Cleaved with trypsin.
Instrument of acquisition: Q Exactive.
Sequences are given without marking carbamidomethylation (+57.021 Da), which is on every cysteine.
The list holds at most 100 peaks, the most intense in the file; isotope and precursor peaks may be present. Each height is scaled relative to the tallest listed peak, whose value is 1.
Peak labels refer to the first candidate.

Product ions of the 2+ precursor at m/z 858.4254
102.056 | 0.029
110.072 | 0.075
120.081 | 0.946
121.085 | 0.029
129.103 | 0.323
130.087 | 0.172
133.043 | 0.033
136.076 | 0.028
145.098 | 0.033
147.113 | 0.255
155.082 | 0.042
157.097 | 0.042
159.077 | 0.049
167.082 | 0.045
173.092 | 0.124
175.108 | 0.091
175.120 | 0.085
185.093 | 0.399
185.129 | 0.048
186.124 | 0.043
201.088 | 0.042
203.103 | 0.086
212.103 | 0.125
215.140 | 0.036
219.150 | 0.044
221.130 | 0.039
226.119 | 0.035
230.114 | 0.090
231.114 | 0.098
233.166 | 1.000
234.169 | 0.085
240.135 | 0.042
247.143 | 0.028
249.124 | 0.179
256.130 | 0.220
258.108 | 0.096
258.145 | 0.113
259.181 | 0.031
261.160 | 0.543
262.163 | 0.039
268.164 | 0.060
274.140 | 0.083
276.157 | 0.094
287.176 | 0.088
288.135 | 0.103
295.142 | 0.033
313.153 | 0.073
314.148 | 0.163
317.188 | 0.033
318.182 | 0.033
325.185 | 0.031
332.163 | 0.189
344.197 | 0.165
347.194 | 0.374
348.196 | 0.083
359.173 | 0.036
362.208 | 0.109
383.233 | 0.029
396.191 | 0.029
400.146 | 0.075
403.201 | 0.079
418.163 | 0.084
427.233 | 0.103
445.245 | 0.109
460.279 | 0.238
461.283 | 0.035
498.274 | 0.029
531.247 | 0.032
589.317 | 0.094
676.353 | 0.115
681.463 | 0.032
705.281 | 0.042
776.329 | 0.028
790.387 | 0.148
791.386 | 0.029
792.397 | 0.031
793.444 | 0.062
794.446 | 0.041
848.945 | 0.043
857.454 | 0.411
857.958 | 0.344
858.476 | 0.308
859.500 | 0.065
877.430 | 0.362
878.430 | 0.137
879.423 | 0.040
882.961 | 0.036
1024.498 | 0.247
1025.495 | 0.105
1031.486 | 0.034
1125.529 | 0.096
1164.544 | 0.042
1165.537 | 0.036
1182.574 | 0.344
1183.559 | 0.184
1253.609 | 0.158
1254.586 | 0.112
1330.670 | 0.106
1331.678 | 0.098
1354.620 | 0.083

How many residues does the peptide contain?
16 amino acid residues.

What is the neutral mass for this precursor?
A neutral mass of 1714.836 Da follows from (m/z − 1.00728) × 2.

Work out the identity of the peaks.
y1 (147.11) | y2 (276.16) | y3 (347.19) | y4 (460.28) | y5 (589.32) | y6 (676.35) | y7 (790.39) | y8 (877.43) | y9 (1024.50) | y11 (1182.57) | y12 (1253.61) | b2 (261.16) | b3 (362.21) | y1-H2O (129.10) | y1-NH3 (130.09) | y2-H2O (258.15) | y11-H2O (1164.54) | b3-H2O (344.20) | b4-H2O (445.25) | a2 (233.17) | internal TA-CO (145.10) | internal TA-H2O (155.08) | internal GT (159.08) | internal TA (173.09) | internal TT-CO (175.11) | internal TT-H2O (185.09) | internal IA (185.13) | internal AE (201.09) | internal TT (203.10) | internal TAG-H2O (212.10) | internal FT-CO (221.13) | internal TAG (230.11) | internal FT-H2O (231.11) | internal FT (249.12) | internal TTA-H2O (256.13) | internal TTA (274.14) | imm E (102.06) | imm F (120.08) | imm F iso1 (121.09) | a2 iso1 (234.17) | b2 iso1 (262.16) | y3 iso1 (348.20) | y4 iso1 (461.28) | y7 iso1 (791.39) | y8 iso1 (878.43) | y9 iso1 (1025.50) | y11-H2O iso1 (1165.54)

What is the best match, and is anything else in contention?
1. LFTTAGTFSNSEIAEK (secure)

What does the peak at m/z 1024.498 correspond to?
Peak at m/z 1024.498, assigned y9: the last 9 residues (FSNSEIAEK), charge 1+.

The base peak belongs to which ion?
m/z 233.166 is assigned as a2, that is, the first 2 residues (LF), charge 1+, minus CO.

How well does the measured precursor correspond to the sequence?
The calculated m/z equals 858.4280; accordingly, the error equals -3.0 ppm.

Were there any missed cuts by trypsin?
None present.